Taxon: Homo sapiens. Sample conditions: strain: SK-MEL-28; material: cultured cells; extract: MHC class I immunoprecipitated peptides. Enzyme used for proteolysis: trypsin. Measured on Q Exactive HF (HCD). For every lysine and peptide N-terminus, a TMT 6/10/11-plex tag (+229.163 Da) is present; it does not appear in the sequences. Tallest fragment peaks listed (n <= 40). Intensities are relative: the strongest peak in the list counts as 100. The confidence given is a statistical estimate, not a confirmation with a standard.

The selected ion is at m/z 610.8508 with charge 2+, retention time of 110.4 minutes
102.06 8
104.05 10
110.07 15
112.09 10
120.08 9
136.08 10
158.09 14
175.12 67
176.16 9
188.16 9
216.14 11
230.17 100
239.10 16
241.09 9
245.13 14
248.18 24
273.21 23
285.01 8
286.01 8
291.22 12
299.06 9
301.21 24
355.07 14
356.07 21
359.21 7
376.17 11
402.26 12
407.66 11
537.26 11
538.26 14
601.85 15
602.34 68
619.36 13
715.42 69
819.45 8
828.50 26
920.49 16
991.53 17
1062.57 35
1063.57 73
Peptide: ATAELIMSR - very strong
Modifications: only the fixed ones | Calculated mass: 1219.6797 Da | Matched intensity: 59% | Bonds covered: 6 of 8 | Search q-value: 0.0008 | Specificity: one end was not made by the enzyme
What each peak is: 102.06 -> immonium E, 104.05 -> immonium M, 112.09 -> immonium R-NH3, 158.09 -> y1-NH3, 175.12 -> y1, 230.17 -> cleaved tag, 245.13 -> y2-NH3, 273.21 -> a1, 301.21 -> b1, 376.17 -> y3-NH3, 402.26 -> b2, 601.85 -> precursor-H2O++, 602.34 -> b4, 619.36 -> y5, 715.42 -> b5, 819.45 -> y7, 828.50 -> b6, 920.49 -> y8